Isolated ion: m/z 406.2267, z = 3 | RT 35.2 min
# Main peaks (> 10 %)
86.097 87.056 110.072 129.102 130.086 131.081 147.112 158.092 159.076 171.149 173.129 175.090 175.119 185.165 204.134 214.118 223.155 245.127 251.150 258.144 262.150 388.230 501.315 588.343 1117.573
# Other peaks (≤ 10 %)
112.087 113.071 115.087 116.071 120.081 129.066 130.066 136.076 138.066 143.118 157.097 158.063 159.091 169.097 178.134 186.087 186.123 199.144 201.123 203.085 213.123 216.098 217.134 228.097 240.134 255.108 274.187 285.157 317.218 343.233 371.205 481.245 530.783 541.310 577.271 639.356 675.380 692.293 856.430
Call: SAVVNASSLNVR - 0.99
Elemental formula: C50H89N17O18
Matched intensity: 42%
From protein: N-acetylmuramoyl-L-alanine amidase family protein (BG04_5564, A0A0B6ATP9)
Order taken from the database: S1-A2, V4-A6
Explained peaks: L/I immonium (86.097); N immonium (87.056); R-NH3 immonium (112.087); a2 (131.081); y1-NH3 (158.092); b2 (159.076); y1 (175.119); b3-H2O (240.134); b3 (258.144); y2 (274.187); int. VNA (285.157); y3-NH3 (371.205); y3 (388.230); y4 (501.315); y5 (588.343); y6 (675.380)

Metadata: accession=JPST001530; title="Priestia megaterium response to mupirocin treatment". organism=Priestia megaterium NBRC 15308 = ATCC 14581. Experimental condition: strain: NBRC 15308 (ATCC 14581). Protein digestion was performed with trypsin. The mass spectrometer was Q Exactive.